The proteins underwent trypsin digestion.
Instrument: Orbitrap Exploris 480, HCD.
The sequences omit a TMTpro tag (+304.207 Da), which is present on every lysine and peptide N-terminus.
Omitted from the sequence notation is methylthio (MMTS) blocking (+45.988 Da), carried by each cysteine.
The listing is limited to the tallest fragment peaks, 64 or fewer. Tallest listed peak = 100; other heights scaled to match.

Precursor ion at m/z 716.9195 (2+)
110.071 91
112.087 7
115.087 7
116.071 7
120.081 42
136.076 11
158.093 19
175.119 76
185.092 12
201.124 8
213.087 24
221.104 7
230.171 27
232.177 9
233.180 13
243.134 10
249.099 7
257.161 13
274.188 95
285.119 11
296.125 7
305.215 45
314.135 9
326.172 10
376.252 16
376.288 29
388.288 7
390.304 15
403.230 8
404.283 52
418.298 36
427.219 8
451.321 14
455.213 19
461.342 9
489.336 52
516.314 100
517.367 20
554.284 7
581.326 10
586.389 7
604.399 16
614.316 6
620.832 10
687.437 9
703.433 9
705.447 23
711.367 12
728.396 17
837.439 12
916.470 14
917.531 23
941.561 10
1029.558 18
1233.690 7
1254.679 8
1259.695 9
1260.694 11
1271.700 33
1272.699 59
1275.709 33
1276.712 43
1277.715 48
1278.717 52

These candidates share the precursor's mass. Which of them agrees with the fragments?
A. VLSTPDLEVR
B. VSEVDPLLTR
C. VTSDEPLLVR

Option A.

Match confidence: confident, 99%
Ions assigned: immonium R-NH3 at 112.09, y1-NH3 at 158.09, y1 at 175.12, y2-NH3 at 257.16, y2 at 274.19, int TPD-H2O at 296.13, whole tag at 305.22, int TPD at 314.14, int PDL at 326.17, a1 at 376.29, y3 at 403.23, b1 at 404.28, int TPDL at 427.22, int PDLE at 455.21, y4 at 516.31, b2 at 517.37, int PDLEV at 554.28, b3-H2O at 586.39, b3 at 604.40, y5-NH3 at 614.32, b4-H2O at 687.44, b4 at 705.45, y6-NH3 at 711.37, y6 at 728.40, y8 at 916.47, b6 at 917.53, y9 at 1029.56